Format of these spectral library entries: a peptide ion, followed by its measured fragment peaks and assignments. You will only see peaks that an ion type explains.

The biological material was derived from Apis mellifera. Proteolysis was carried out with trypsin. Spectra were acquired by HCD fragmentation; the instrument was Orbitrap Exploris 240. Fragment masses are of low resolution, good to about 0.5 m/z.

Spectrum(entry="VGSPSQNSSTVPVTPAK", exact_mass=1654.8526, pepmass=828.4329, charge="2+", peaks=[
    (130.24, 11, "y1-NH3"),
    (147.24, 25, "y1"),
    (157.22, 18, "b2"),
    (216.13, 7, "a3"),
    (218.21, 13, "y2"),
    (226.20, 6, "b3-H2O"),
    (244.11, 10, "b3"),
    (297.28, 10, "y3-H2O"),
    (298.24, 16, "y3-NH3"),
    (313.22, 14, "a4"),
    (315.28, 100, "y3"),
    (341.23, 18, "b4"),
    (410.24, 8, "b5-H2O"),
    (416.27, 32, "y4"),
    (417.26, 7, "y4 isotope"),
    (428.28, 8, "b5"),
    (594.40, 6, "y6-H2O"),
    (612.43, 95, "y6"),
    (613.42, 33, "y6 isotope"),
    (812.50, 10, "y8"),
    (899.62, 11, "y9"),
    (986.64, 9, "y10"),
    (1100.67, 14, "y11"),
    (1101.70, 8, "y11 isotope")
])
How sure: 99%

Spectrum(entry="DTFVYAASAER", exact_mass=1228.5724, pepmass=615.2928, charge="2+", peaks=[
    (120.16, 100, "imm. F"),
    (136.17, 24, "imm. Y"),
    (157.16, 11, "y1-H2O"),
    (175.18, 28, "y1"),
    (189.10, 12, "a2"),
    (199.12, 29, "b2-H2O"),
    (217.15, 20, "b2"),
    (304.19, 6, "y2"),
    (346.19, 44, "b3-H2O"),
    (358.29, 9, "y3-NH3"),
    (364.14, 16, "b3"),
    (462.18, 16, "y4"),
    (533.32, 26, "y5"),
    (587.28, 6, "y6-NH3"),
    (604.33, 27, "y6"),
    (605.31, 10, "y6 isotope"),
    (767.49, 84, "y7"),
    (866.56, 24, "y8"),
    (867.52, 16, "y8 isotope"),
    (1013.58, 6, "y9")
])
How sure: 99%

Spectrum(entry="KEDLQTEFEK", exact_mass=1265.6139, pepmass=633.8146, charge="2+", peaks=[
    (120.17, 59, "imm. F"),
    (129.14, 100, "y1-H2O"),
    (147.19, 57, "y1"),
    (230.17, 11, "a2"),
    (240.21, 31, "b2-H2O"),
    (258.17, 35, "b2"),
    (276.24, 17, "y2"),
    (356.21, 24, "b3-NH3"),
    (373.23, 19, "b3"),
    (423.21, 21, "y3"),
    (552.26, 10, "y4"),
    (653.41, 19, "y5"),
    (894.62, 10, "y7"),
    (1009.60, 26, "y8"),
    (1138.64, 10, "y9")
])
How sure: 99%

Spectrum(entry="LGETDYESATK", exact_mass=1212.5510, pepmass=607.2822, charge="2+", peaks=[
    (129.16, 33, "y1-H2O"),
    (136.16, 51, "imm. Y"),
    (143.23, 33, "a2"),
    (147.21, 43, "y1"),
    (171.20, 100, "b2"),
    (248.17, 40, "y2"),
    (272.19, 11, "a3"),
    (300.23, 18, "b3"),
    (319.27, 27, "y3"),
    (388.28, 11, "y4-H2O"),
    (406.30, 78, "y4"),
    (407.26, 11, "y4 isotope"),
    (517.30, 13, "y5-H2O"),
    (535.40, 46, "y5"),
    (536.35, 12, "y5 isotope"),
    (698.43, 57, "y6"),
    (699.37, 19, "y6 isotope"),
    (795.42, 7, "y7-H2O"),
    (813.55, 43, "y7"),
    (814.52, 11, "y7 isotope"),
    (896.52, 7, "y8-H2O"),
    (914.55, 45, "y8"),
    (915.46, 20, "y8 isotope"),
    (1025.45, 8, "y9-H2O"),
    (1043.55, 19, "y9"),
    (1044.56, 11, "y9 isotope"),
    (1082.57, 18, "y10-H2O"),
    (1100.59, 69, "y10"),
    (1101.59, 33, "y10 isotope")
])
How sure: 99%

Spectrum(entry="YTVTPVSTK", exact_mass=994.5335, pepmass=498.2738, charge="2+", peaks=[
    (129.20, 84, "y1-H2O"),
    (147.21, 88, "y1"),
    (230.15, 84, "y2-H2O"),
    (237.21, 100, "a2"),
    (247.22, 57, "b2-H2O"),
    (265.17, 39, "b2"),
    (335.22, 62, "y3"),
    (531.40, 76, "y5"),
    (632.42, 34, "y6")
])
How sure: 99%

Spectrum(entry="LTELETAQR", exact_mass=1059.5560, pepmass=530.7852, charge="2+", peaks=[
    (158.15, 11, "y1-NH3"),
    (175.25, 67, "y1"),
    (187.18, 83, "a2"),
    (197.21, 88, "b2-H2O"),
    (215.20, 61, "b2"),
    (286.26, 46, "y2-NH3"),
    (303.25, 15, "y2"),
    (316.16, 9, "a3"),
    (326.25, 44, "b3-H2O"),
    (344.29, 20, "b3"),
    (357.23, 15, "y3-NH3"),
    (359.22, 17, "y6²⁺"),
    (374.25, 25, "y3"),
    (475.33, 83, "y4"),
    (476.30, 18, "y4 isotope"),
    (586.33, 14, "b5 or y5-H2O"),
    (604.40, 95, "y5"),
    (605.22, 12, "y5 isotope"),
    (717.45, 96, "y6"),
    (718.42, 33, "y6 isotope"),
    (846.55, 100, "y7"),
    (847.56, 41, "y7 isotope"),
    (947.56, 49, "y8"),
    (948.59, 17, "y8 isotope")
])
How sure: 99%